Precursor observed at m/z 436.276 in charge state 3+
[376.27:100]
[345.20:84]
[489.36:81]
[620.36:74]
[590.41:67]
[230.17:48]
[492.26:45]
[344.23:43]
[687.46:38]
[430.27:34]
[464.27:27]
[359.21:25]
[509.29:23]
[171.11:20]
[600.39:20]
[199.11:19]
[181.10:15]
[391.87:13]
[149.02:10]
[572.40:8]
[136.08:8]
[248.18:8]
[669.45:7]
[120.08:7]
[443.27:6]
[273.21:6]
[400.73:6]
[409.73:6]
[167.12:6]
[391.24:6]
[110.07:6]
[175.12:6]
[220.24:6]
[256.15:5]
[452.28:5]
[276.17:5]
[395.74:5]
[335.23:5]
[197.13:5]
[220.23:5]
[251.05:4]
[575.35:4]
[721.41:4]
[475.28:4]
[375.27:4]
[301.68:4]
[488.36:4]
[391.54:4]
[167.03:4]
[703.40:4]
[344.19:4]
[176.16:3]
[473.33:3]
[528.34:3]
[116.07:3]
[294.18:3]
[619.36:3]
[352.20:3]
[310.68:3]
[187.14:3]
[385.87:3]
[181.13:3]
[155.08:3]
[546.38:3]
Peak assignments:
376.27	y1+ +K[TMT6plex]
489.36	y2+ +L
590.41	y3+ +T
687.46	y4+ +P
344.23	y4++
620.36	b3+ +DFK[TMT6plex]
310.68	b3++
359.21	b4++ +P
409.73	b5++ +T
572.40	y3-H2O+
669.45	y4-H2O+
335.23	y4-H2O++
301.68	b3-H2O++
400.73	b5-H2O++
430.27	precursor-H2O+++
171.11	int(PT-CO)
181.10	int(PT-H2O)
199.11	int(PT)
120.08	F immonium
230.17	whole tag
Best match: DFK[TMT6plex]PTLK[TMT6plex] - good
Mods: a TMT 6/10/11-plex tag on K3 and a TMT 6/10/11-plex tag on K7 | Bonds covered: 4 of 6 | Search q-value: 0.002 | Taxon: Oceanidesulfovibrio marinus | Measured neutral mass: 1305.806 Da | Order taken from the database: D1-K3

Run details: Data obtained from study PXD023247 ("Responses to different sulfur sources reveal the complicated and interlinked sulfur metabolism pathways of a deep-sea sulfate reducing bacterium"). Source species: Oceanidesulfovibrio marinus. Sample details: run type: fraction series; strain: CS1; material: cells. Cleaved with trypsin. Instrument used: Q Exactive Plus. Fragmentation used: HCD.